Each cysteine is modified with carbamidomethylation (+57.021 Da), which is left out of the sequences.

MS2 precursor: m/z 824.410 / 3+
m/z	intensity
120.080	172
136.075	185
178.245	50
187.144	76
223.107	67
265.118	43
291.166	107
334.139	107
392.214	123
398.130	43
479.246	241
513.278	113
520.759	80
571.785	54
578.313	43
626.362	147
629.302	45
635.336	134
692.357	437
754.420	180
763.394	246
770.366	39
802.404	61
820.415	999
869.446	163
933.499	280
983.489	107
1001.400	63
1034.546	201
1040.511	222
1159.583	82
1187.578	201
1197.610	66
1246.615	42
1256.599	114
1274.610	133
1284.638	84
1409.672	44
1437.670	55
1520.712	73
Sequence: LRNEIQDNGFSYTLGAGGVSTGSK
Conf.: 99%
Competing matches: n/a
Chemical formula: C105H167N31O38
Intensity explained: 91%
Bond coverage: 18 of 23
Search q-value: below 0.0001
Interpreted peaks: 120.080 [immonium F], 136.075 [immonium Y], 265.118 [int(YT)], 291.166 [y3], 392.214 [y4], 479.246 [y5], 513.278 [b4], 520.759 [b9++], 578.313 [y6], 626.362 [b5], 629.302 [b11-NH3++], 635.336 [y7], 692.357 [y8], 754.420 [b6], 763.394 [y9], 802.404 [y10-H2O], 820.415 [y10], 869.446 [b7], 933.499 [y11], 983.489 [b8], 1034.546 [y12], 1040.511 [b9], 1159.583 [a10], 1187.578 [b10], 1197.610 [y13], 1246.615 [a11], 1256.599 [b11-H2O], 1274.610 [b11], 1284.638 [y14], 1409.672 [a12], 1437.670 [b12], 1520.712 [b13-H2O]

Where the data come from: The sample analysed here came from Prevotella intermedia ATCC 25611 = DSM 20706. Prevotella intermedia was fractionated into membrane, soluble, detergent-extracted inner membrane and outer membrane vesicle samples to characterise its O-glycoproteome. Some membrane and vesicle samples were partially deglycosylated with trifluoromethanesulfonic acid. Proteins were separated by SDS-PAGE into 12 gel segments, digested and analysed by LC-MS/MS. Sample conditions: strain: ATCC 25611. Digestion: trypsin. The mass spectrometer was Orbitrap Fusion Lumos.